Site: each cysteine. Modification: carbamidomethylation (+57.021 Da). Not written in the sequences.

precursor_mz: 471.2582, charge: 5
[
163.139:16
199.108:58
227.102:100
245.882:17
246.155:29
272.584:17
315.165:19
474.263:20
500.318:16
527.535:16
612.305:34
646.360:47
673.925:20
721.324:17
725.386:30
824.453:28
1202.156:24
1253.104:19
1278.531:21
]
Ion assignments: 612.305 y4, 725.386 y5, 824.453 y6, 315.165 b3, 646.360 b6
Putative IDs: {"AKDIFAVPEFPNKAVLHNWR": "probable, 90%"}
Modifications: none; Matched intensity: 29%; Backbone bonds with an ion: 5 of 19; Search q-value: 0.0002; Organism: Leishmania tarentolae; Residues whose order the peaks leave open: A1-D3, I4-A6, V7-A14, H17-R20

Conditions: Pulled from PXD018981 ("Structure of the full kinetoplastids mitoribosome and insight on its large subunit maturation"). Organisms in this study: Leishmania tarentolae and Trypanosoma cruzi cruzi. The protease here was trypsin. MS used: Q Exactive.